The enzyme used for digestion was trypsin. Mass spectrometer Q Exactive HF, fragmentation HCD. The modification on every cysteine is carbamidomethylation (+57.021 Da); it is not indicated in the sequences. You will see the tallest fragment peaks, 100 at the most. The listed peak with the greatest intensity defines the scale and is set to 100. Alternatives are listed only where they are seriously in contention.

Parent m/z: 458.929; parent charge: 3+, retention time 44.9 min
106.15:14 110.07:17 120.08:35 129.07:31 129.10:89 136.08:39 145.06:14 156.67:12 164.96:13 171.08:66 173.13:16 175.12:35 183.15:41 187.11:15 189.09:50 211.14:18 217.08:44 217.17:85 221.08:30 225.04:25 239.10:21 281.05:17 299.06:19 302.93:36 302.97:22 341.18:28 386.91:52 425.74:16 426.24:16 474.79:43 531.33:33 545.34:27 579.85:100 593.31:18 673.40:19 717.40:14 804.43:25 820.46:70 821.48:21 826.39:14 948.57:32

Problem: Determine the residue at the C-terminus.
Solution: It is lysine (K).

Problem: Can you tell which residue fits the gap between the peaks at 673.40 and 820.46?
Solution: gap=147.06; residue=phenylalanine (F); residue mass=147.07

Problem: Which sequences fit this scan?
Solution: TDPLKFQIERK 99%

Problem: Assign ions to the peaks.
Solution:
120.08,Imm-F
129.10,y1-H2O
189.09,a2
217.08,b2
386.91,y9 3+
474.79,y7 2+
531.33,y8 2+
545.34,y4
579.85,y9 2+
673.40,y5
820.46,y6
948.57,y7